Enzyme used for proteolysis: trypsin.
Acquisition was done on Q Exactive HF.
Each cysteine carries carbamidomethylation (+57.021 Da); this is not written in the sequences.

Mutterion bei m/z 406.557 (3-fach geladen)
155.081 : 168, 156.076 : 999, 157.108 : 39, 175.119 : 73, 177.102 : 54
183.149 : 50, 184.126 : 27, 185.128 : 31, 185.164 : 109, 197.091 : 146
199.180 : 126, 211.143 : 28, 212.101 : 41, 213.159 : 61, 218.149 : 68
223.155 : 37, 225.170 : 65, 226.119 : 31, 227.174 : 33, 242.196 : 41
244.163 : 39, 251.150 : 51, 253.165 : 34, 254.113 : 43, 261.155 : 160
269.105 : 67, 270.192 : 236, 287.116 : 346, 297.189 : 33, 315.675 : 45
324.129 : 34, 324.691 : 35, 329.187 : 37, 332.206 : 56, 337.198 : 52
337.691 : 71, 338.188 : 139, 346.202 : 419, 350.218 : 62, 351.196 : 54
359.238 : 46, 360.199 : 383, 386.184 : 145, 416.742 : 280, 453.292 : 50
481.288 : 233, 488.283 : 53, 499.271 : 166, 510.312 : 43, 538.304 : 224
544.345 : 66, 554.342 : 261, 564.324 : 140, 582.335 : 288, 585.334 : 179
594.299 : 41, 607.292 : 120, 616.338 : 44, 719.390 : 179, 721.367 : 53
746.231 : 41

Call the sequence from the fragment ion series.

Since the precursor at m/z 406.557 has charge 3+, its neutral mass is 1216.649 Da.

Starting from water plus a proton (19.018), the y series reads from the C-terminus:
y1 156.076: +137.058 = H
y2 287.116: +131.040 = M
y3 386.184: +99.068 = V
y4 499.271: +113.087 = L/I
Gap between the last y ion and the whole peptide (MH+): 718.39 = a stretch that the mass alone does not identify

The b-ion series, read from the N-terminus, with a start of 1.007 (one proton):
b2 270.192: +269.185 = a mass that would fit L/I + R
b4 481.288: +211.096 = a mass that would fit N + P
b5 582.335: +101.047 = T
b6 719.390: +137.055 = H

That gives <gap 269.185><gap 211.096>THLVMH; these steps do not settle the rest. L is written for L/I.

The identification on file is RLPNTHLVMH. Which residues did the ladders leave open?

269.185 Da is RL, whose residues add up to 269.185.
211.096 Da is PN, whose residues add up to 211.096.
Calculated mass 1216.650 Da; observed 1216.649 Da.

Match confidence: 99%
Peaks accounted for: y1 = 156.076, y2 = 287.116, y3 = 386.184, y4 = 499.271, b2 = 270.192, b3++ = 184.126, b4 = 481.288, b5 = 582.335, b6 = 719.390, b6++ = 360.199, b7++ = 416.742, y2-H2O = 269.105, b2-NH3 = 253.165, b3-NH3 = 350.218, b3-H2O++ = 175.119, b5-H2O = 564.324, b6-H2O++ = 351.196, a2 = 242.196, a4 = 453.292, a5 = 554.342, LP-CO internal = 183.149, LV-CO internal = 185.164, LP internal = 211.143, PN internal = 212.101, LV internal = 213.159, HL-CO internal = 223.155, HL internal = 251.150